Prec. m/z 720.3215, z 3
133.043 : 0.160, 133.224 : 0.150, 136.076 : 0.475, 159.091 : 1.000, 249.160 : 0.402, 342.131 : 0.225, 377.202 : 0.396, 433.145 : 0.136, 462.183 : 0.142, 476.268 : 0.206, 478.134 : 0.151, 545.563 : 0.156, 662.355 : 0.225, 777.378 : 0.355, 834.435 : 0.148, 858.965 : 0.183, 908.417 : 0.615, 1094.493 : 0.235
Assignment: YISSPDEC[Carbamidomethyl]LWMDWVTEK
Certainty: 90%
Modifications: carbamidomethylation on C8
Molecular formula: C97H139N21O31S2
Precursor mass error: +1.8 ppm
Matched intensity: 80%
Bonds covered: 6 of 16
Source protein: Metalloproteinase inhibitor 2 (TIMP2, P16035)
Protein positions: 165-181
Measured neutral mass: 2157.943 Da
Peak annotations: imm C(cam) 133.043; imm Y 136.076; imm W 159.091; a2 249.160; internal-PDE 342.131; y3 377.202; y4 476.268; y5 662.355; y6 777.378; y7 908.417; y8 1094.493

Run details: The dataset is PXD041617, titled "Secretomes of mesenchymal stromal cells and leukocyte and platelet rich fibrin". The material is from Homo sapiens. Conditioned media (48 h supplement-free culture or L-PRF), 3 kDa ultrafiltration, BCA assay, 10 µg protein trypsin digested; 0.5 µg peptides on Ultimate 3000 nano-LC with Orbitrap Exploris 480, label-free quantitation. Sample conditions: material: L-PRF conditioned medium; extract: conditioned medium, 3 kDa ultrafiltration. Cleavage enzyme: trypsin. Peptide fragmentation: HCD.